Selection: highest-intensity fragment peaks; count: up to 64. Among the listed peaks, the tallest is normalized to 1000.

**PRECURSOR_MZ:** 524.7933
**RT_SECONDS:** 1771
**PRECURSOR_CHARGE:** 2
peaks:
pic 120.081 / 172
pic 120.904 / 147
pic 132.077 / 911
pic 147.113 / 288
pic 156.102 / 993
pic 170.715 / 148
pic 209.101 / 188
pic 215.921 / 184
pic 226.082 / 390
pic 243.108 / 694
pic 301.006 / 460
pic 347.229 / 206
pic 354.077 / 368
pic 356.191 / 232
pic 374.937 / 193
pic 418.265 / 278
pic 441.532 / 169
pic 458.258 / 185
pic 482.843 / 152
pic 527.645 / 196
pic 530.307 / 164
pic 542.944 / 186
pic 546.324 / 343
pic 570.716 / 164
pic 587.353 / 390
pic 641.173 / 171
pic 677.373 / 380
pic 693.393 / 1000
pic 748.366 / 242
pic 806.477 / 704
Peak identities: 147.113: y1, 347.229: y2, 418.265: y3, 546.324: y4, 693.393: y5, 806.477: y6, 243.108: b2, 356.191: b3, 226.082: b2-NH3, 120.081: imm. F
Leading candidate: NQLFQAK(lac)K 0.90
Calculated mass: 1047.5713 Da
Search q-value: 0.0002
Observed mass: 1047.572 Da
Order taken from the database: N1-Q2

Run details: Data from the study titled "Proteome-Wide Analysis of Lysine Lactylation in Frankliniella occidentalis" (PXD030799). Taxonomy: Frankliniella sp. BIOUG14947-G11. Survey of lysine lactylation across the proteome of the western flower thrips, a vector of plant viruses. Whole thrips proteins were digested and lactylated peptides were enriched with an anti-lactyllysine antibody; there are no experimental groups. Proteolysis: trypsin. These are HCD spectra acquired on Q Exactive HF.